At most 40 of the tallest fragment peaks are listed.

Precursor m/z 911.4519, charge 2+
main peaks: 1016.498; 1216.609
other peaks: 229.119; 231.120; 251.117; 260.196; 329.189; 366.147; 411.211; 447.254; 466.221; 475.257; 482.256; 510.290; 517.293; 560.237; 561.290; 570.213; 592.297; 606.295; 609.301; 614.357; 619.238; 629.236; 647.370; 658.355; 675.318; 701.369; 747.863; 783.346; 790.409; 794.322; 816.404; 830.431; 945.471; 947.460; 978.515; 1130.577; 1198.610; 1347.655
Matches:
  DIVFMSLAEDSPEQLK: 99%
Error: +1.4 ppm | Matched intensity: 49% | Bond coverage: 11 of 15 | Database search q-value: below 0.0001 | Organism: Flavobacterium johnsoniae | Measured neutral mass: 1820.889 Da | Order taken from the database: D1-I2, S6-L7, E13-Q14, L15-K16
Peak identities:
y2: 260.196
y4: 517.293
y5: 614.357
y6: 701.369
y7: 816.404
y8: 945.471
y9: 1016.498
y11: 1216.609
y12: 1347.655
y13^2+: 747.863
b2: 229.119
b4: 475.257
b5: 606.295
y11-18: 1198.610
b6-18: 675.318
internal FMS: 366.147

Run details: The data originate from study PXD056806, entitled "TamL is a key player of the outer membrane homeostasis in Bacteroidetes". Material from Flavobacterium johnsoniae was analysed. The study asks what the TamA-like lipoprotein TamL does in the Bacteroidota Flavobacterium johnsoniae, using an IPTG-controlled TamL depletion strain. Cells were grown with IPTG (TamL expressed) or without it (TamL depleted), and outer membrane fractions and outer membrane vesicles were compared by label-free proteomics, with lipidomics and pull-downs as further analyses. Recorded for this sample: medium: CYE medium. The enzyme used for digestion was trypsin. Instrument: timsTOF Pro.